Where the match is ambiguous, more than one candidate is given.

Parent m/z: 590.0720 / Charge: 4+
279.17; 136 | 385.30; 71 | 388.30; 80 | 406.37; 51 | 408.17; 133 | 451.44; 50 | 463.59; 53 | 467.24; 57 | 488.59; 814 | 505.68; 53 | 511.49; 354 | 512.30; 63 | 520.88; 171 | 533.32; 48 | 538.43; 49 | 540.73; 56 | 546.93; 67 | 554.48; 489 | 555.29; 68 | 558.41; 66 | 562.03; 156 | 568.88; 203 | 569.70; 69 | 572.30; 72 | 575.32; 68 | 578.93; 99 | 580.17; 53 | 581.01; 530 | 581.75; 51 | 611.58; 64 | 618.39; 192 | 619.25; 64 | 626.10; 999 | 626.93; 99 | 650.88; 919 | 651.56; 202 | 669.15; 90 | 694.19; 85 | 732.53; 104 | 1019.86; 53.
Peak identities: b2 279.17 | b3 408.17 | y7 2+ 511.49 | b7 2+ 554.48 | y10 3+ 562.03 | y8 2+ 568.88 | y11 3+ 581.01 | b8 2+ 611.58 | b5 618.39 | b5 M+1 619.25 | y9 2+ 626.10 | y13 3+ 650.88 | b9 2+ 669.15 | y14 3+ 694.19
Suggested sequence: YDEPLGK(tmtpro)NDGSVNGK(tmtpro)R - firm
Elemental formula: C89[13C]14H167N25[15N]4O33
Theoretical neutral mass: 2356.2632 Da
Error: -1.8 ppm
Cleavages seen: 7 of 15
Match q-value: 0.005
Organism: Homo sapiens
Residues the ladder does not order: Y1-D2, P4-L5, G10-R16

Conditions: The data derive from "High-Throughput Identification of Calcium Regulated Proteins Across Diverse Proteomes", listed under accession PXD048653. Source species: Homo sapiens. Digestion was done with trypsin. Instrument: Orbitrap Eclipse; fragmentation: CID. MS2 resolution: low (0.5 m/z tolerance).